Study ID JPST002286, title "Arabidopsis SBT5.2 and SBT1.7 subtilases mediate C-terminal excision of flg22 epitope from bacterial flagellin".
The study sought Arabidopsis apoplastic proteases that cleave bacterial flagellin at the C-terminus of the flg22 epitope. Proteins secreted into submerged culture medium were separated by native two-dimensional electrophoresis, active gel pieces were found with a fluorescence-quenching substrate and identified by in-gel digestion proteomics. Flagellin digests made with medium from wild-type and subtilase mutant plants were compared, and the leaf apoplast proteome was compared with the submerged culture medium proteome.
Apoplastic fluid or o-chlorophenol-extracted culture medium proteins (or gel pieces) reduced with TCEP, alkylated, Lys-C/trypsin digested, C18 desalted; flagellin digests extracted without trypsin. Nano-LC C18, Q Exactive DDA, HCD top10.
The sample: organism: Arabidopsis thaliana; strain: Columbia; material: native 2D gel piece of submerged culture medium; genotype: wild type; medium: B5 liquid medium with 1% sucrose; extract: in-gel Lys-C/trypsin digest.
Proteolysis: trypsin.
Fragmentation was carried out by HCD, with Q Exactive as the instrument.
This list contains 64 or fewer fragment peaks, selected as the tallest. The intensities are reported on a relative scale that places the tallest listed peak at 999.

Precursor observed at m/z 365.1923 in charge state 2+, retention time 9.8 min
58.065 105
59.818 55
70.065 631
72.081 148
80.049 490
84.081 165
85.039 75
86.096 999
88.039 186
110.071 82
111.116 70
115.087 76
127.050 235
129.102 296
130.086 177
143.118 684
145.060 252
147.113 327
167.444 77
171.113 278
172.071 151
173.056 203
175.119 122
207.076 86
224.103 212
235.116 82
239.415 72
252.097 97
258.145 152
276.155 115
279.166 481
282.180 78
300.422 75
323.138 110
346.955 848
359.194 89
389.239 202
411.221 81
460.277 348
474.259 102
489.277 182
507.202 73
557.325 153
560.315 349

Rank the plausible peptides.
DGPALEK
Estimated confidence: almost certain

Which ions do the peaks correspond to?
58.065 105 ?
59.818 55 ?
70.065 631 imm P
72.081 148 ?
80.049 490 ?
84.081 165 imm K-NH3
85.039 75 ?
86.096 999 imm L/I
88.039 186 a1
110.071 82 ?
111.116 70 ?
115.087 76 ?
127.050 235 ?
129.102 296 y1-H2O
130.086 177 y1-NH3
143.118 684 ?
145.060 252 a2
147.113 327 y1
167.444 77 ?
171.113 278 ?
172.071 151 ?
173.056 203 b2
175.119 122 ?
207.076 86 ?
224.103 212 ?
235.116 82 ?
239.415 72 ?
252.097 97 b3-H2O
258.145 152 y2-H2O
276.155 115 y2
279.166 481 y5²⁺
282.180 78 internal PAL
300.422 75 ?
323.138 110 b4-H2O
346.955 848 ?
359.194 89 ?
389.239 202 y3
411.221 81 internal PALE
460.277 348 y4
474.259 102 ?
489.277 182 ?
507.202 73 ?
557.325 153 y5
560.315 349 ?

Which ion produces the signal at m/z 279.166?
mz=279.166; ion=y5²⁺; description=the last 5 residues (PALEK), charge 2+